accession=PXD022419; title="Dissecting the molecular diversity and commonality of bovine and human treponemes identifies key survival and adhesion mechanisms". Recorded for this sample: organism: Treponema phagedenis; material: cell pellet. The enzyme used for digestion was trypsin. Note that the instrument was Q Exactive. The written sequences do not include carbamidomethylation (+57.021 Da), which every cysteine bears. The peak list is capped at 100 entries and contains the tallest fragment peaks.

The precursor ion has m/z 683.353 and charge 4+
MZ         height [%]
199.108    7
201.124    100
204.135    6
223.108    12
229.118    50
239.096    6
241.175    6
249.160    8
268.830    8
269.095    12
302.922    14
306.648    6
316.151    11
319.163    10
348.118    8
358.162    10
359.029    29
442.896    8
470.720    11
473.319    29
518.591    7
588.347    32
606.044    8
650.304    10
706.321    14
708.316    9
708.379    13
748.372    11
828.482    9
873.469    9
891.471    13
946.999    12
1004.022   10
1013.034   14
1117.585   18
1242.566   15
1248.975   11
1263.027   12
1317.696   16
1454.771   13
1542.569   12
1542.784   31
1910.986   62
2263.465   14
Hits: {"DLLDSYIEEVVHTVSEAEIN(+0.98)GIKR": "probable"}
Modified residues: deamidation on N20 | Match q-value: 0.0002 | Source protein: Lipoprotein (FUT82_13800, A0A0B7GT51) | Residues the ladder does not order: D1-L2, L3-I7, E9-V11, T13-V14, S15-I19, G21-R24
Assignments: 201.124 is a2; 1910.986 is y17; 229.118 is b2; 588.347 is y5; 473.319 is y4; 1117.585 is y10; 1317.696 is y12; 891.471 is y16 2+; 1454.771 is y13; 946.999 is y17-H2O 2+; 316.151 is internal-LDS; 1004.022 is y18-NH3 2+; 358.162 is internal-EEV